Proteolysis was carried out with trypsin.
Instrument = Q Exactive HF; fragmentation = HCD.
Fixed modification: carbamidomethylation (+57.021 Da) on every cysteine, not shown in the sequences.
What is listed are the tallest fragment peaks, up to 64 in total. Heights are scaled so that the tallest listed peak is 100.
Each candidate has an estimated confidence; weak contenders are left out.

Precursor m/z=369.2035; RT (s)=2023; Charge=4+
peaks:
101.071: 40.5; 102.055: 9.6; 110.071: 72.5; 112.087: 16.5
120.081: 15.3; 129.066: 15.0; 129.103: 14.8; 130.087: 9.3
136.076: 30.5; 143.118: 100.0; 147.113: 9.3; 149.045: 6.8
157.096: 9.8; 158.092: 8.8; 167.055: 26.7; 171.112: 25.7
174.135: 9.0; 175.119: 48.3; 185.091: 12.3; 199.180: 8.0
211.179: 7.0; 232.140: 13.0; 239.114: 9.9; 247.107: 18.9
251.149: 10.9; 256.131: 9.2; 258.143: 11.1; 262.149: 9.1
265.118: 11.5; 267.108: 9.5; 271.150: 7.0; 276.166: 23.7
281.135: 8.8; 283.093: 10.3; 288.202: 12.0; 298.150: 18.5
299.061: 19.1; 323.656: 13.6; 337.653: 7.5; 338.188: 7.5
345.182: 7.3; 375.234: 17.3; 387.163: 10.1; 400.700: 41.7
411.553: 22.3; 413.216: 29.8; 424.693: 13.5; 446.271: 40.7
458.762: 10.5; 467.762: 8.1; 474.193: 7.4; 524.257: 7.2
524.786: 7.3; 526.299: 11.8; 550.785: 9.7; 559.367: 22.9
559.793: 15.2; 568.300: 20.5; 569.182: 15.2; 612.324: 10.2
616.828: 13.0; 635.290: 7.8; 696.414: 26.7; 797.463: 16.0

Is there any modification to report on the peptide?
No modification to report.

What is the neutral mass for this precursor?
The calculation (m/z − 1.00728) × 4 returns 1472.785 Da.

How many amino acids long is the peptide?
Its length is 14 residues.

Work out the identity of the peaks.
y1 175.12
y2 262.15
y3 375.23
y4 446.27
y6 696.41
y7 797.46
y8^2+ 467.76
y9^2+ 524.79
y10^2+ 568.30
y11^2+ 616.83
y11^3+ 411.55
b2 171.11
y1-17 158.09
y8-18^2+ 458.76
y10-17^2+ 559.79
a2 143.12
int(GA-28) 101.07
int(GA) 129.07
int(PS-28) 157.10
int(PS) 185.09
int(HT) 239.11
int(HL) 251.15
int(APS) 256.13
immonium H 110.07
immonium R-17 112.09

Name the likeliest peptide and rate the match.
- LGAPSNHTHLALSR: 99%

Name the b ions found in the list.
b2.